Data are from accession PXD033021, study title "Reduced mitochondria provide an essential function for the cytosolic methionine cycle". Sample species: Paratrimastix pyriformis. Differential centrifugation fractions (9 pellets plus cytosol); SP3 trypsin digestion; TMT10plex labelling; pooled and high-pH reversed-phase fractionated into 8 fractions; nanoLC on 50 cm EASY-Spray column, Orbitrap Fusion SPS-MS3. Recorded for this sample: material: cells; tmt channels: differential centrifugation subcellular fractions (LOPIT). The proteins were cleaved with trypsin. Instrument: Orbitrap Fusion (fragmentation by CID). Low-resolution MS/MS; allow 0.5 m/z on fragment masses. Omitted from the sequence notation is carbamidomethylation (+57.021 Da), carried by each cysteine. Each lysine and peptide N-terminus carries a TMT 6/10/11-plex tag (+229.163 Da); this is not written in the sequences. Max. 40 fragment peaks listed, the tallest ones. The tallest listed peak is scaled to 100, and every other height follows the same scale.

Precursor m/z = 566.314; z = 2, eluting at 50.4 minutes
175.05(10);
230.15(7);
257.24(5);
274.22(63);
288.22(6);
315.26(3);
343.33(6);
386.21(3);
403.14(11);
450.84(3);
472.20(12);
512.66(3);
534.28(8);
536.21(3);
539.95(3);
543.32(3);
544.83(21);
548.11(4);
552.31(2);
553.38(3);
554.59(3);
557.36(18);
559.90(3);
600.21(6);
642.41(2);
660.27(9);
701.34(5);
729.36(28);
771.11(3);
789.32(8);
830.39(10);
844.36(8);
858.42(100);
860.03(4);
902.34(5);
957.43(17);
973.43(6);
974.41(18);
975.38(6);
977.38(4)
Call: LEQEEVR
Assignment confidence: 0.99
Chemical formula: C45[13C]4H83N12[15N]O17
Theoretical neutral mass: 1130.6134 Da
Explained intensity: 69%
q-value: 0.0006
Source protein: Uncharacterized protein (PAPYR_6618, A0ABQ8UHY6)
Residues: 131-137
Precursor neutral mass: 1130.613 Da
Residues the ladder does not order: none
Identified fragments: y1 (175.05), y2 (274.22), a1 (315.26), b1 (343.33), y3 (403.14), b2 (472.20), precursor-H2O^2 (557.36), b3 (600.21), y5-H2O (642.41), y5 (660.27), a4 (701.34), b4 (729.36), y6 (789.32), a5 (830.39), b5 (858.42), b6 (957.43)